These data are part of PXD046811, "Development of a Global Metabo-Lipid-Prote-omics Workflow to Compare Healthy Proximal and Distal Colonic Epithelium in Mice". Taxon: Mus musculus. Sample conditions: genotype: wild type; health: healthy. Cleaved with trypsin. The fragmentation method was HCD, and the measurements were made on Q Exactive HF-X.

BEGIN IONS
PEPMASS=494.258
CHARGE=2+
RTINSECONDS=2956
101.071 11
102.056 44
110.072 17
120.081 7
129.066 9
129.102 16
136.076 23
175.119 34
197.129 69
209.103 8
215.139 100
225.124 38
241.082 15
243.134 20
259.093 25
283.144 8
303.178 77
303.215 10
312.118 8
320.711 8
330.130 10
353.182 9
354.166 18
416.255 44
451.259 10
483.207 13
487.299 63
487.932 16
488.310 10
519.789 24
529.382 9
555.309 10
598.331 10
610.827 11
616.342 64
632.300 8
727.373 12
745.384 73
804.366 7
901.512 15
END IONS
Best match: ELEEALGAR
Probability: 0.99
PTMs: none
Molecular formula: C41H70N12O16
Cleavages seen: 5 of 8
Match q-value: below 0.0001
Protein match: Synemin (Synm, Q70IV5)
Protein positions: 119-127
Precursor neutral mass: 986.501 Da
Marked peaks:
215.14: a2
303.18: y3
745.38: y7
616.34: y6
487.30: y5
102.06: a1
225.12: b2-H2O
175.12: y1
259.09: internal EE
243.13: b2
354.17: b3-H2O
241.08: internal EE-H2O
483.21: b4-H2O
727.37: y7-H2O
101.07: internal GA-CO
598.33: y6-H2O
330.13: internal EEA
129.07: internal GA
312.12: internal EEA-H2O